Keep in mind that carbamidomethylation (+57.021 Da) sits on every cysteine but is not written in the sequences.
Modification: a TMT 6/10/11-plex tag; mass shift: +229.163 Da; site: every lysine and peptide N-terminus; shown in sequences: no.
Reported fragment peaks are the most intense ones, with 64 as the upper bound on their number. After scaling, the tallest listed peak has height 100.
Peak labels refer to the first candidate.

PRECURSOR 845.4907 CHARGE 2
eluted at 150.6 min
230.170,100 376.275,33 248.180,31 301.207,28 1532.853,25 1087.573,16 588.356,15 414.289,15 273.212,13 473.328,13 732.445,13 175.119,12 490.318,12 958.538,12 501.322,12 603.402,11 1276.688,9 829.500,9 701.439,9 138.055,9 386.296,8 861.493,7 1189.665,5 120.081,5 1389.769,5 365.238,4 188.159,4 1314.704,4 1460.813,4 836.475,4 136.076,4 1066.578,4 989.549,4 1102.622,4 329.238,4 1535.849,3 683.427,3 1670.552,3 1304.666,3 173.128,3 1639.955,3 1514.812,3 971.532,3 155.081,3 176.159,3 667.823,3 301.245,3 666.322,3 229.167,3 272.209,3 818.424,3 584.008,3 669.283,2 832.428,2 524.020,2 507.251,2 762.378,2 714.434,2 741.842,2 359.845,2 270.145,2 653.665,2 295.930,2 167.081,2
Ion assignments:
376.275: y1 +K
490.318: y2 +N
603.402: y3 +L
732.445: y4 +E
861.493: y5 +E
989.549: y6 +Q
1102.622: y7 +L
1189.665: y8 +S
1276.688: y9 +S
1389.769: y10 +L
301.207: b1 +A
414.289: b2 +L
501.322: b3 +S
588.356: b4 +S
701.439: b5 +L
829.500: b6 +Q
958.538: b7 +E
1087.573: b8 +E
1314.704: b10 +LN
714.434: y4-H2O
971.532: y6-H2O
683.427: b5-H2O
273.212: a1
386.296: a2
473.328: a3
836.475: precursor-H2O(2+)
230.170: cleaved tag
Candidate peptides:
1) ALSSLQEELNK	0.99
Modified residues: only the fixed ones | Intensity explained: 68% | Backbone bonds with an ion: 10 of 10 | Species: Homo sapiens

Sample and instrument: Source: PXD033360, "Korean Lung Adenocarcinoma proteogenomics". Taxon: Homo sapiens. Conditions of this sample: material: lung tissue; clinical group: never-smoker lung adenocarcinoma without EGFR or ALK alteration; extract: tryptic peptides, high-pH reversed-phase fraction, global proteome; fraction: 20. The enzyme used for digestion was trypsin. Run on Q Exactive, fragmented with HCD.